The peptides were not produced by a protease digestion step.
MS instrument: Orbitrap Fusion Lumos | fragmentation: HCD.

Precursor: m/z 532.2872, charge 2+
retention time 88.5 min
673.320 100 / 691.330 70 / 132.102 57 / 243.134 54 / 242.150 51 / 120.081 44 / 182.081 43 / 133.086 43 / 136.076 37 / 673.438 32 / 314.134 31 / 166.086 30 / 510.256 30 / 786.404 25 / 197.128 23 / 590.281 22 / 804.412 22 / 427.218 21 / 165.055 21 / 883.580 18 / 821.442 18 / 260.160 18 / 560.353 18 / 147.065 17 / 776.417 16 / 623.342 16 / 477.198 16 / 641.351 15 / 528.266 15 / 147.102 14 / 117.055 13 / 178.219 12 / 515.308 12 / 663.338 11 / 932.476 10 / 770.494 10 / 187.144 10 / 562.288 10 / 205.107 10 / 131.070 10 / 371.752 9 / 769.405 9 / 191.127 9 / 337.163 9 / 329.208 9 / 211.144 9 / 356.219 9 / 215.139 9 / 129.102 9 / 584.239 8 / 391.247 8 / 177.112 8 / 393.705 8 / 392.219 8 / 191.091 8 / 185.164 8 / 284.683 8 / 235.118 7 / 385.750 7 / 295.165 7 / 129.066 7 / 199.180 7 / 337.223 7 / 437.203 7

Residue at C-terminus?
L/I = leucine or isoleucine.

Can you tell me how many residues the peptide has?
Length: 9 residues.

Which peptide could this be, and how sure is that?
YPTDLTLQL (prob. 0.99)

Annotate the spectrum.
132.102 [y1 +L], 260.160 [y2 +Q], 477.198 [b4], 590.281 [b5 +L], 691.330 [b6 +T], 804.412 [b7 +L], 932.476 [b8 +Q], 242.150 [y2-H2O], 243.134 [y2-NH3], 356.219 [y3-NH3], 673.320 [b6-H2O], 786.404 [b7-H2O], 562.288 [a5], 663.338 [a6], 776.417 [a7], 314.134 [int PTD], 427.218 [int PTDL], 528.266 [int PTDLT], 641.351 [int PTDLTL], 136.076 [imm Y]
Probable co-eluting peptide: LPLHVLPLY, charge 2, m/z 532.83; its peaks: 182.081 [y1], 211.144 [b2], 295.165 [y2], 392.219 [y3], 560.353 [b5], 673.438 [b6], 770.494 [b7], 883.580 [b8]